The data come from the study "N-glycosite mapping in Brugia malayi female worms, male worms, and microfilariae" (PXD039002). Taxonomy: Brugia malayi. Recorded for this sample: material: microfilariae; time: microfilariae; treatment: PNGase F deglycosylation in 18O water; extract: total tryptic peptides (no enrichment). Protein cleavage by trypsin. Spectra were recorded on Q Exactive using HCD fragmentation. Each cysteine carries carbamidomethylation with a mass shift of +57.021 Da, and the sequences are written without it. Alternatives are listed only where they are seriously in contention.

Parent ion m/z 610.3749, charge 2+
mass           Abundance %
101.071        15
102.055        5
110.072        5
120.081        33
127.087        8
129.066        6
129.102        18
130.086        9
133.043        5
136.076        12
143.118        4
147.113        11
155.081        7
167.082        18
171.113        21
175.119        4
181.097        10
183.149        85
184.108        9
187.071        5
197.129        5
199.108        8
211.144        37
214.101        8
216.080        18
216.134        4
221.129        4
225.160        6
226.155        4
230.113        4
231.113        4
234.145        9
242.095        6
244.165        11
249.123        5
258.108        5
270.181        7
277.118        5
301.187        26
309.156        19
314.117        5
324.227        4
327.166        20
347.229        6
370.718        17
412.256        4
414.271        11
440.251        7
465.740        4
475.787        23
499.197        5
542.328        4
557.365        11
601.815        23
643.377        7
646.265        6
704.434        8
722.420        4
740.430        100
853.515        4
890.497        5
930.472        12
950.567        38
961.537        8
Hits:
* LGVPIPTQIGPK, 99%
Mods: none; Formula: C57H98N14O15; Monoisotopic mass: 1218.7336 Da; Bonds covered: 10 of 11; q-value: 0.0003; Species: Brugia malayi; Neutral mass: 1218.735 Da; Order not fixed by the main ion series: L1-G2
Fragment matches: immonium Q = 101.071 | y1-H2O = 129.102 | y1-NH3 = 130.086 | a2 = 143.118 | y1 = 147.113 | b2 = 171.113 | y2-H2O = 226.155 | y2 = 244.165 | b3 = 270.181 | y3 = 301.187 | int(PTQ-H2O) = 309.156 | int(PTQ) = 327.166 | y7^2+ = 370.718 | y4 = 414.271 | int(IPTQ) = 440.251 | y9^2+ = 475.787 | y5 = 542.328 | y6 = 643.377 | y7-H2O = 722.420 | y7 = 740.430 | y8 = 853.515 | y9 = 950.567